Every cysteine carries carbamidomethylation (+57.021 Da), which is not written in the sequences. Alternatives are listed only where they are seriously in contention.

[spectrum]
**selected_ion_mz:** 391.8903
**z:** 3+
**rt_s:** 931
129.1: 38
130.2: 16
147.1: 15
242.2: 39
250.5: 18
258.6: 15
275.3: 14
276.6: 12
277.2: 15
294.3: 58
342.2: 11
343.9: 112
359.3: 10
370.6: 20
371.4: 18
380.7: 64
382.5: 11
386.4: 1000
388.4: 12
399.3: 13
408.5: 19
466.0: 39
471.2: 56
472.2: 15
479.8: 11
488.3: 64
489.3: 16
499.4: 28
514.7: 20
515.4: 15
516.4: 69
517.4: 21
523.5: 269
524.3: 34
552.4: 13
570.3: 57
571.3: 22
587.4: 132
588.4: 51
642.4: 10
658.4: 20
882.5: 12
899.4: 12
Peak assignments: y4 = 516.4; b10++ = 514.7; y1-H2O = 129.1; y4-NH3 = 499.4; y5 or b6 = 587.4; y4 isotope = 517.4
Assignment: PDSEASALKKK
Est. probability: 60%
Neutral mass: 1172.649 Da

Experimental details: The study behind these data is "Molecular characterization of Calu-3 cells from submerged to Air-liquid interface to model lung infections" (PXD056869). Organism(s): Homo sapiens. Sample conditions: strain: Calu-3; material: lung epithelial cells. Digestion protease: trypsin. Acquisition: CID on LTQ Orbitrap Velos. Fragment tolerance: 0.5 m/z.